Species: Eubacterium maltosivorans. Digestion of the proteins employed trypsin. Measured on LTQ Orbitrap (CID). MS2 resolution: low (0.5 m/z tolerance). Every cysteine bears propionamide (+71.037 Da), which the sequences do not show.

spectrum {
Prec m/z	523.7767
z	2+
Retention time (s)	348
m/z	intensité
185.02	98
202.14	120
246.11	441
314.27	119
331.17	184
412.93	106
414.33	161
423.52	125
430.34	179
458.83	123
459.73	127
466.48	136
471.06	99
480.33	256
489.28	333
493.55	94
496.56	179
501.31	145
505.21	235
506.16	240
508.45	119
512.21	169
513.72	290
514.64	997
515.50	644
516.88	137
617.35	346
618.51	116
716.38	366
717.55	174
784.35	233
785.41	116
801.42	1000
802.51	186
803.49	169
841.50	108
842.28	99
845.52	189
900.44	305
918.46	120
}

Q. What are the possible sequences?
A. SNEVKNEVK - high

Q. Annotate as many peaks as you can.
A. 801.42 [b7] | 514.64 [precursor-H2O^2+] | 246.11 [y2] | 716.38 [y6] | 617.35 [y5] | 489.28 [y4] | 900.44 [b8] | 480.33 [y8^2+] | 784.35 [b7-NH3] | 845.52 [y7] | 802.51 [b7 13C] | 331.17 [b3] | 430.34 [b4] | 717.55 [y6 13C] | 423.52 [y7^2+] | 202.14 [b2] | 785.41 [b7-NH3 13C] | 618.51 [y5 13C] | 185.02 [b2-NH3]

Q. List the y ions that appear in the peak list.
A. y2, y4, y5, y6, y7 and y8.

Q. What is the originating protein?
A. V-type ATP synthase alpha chain (atpA, A0A4P9C5I3), residues 2 to 10.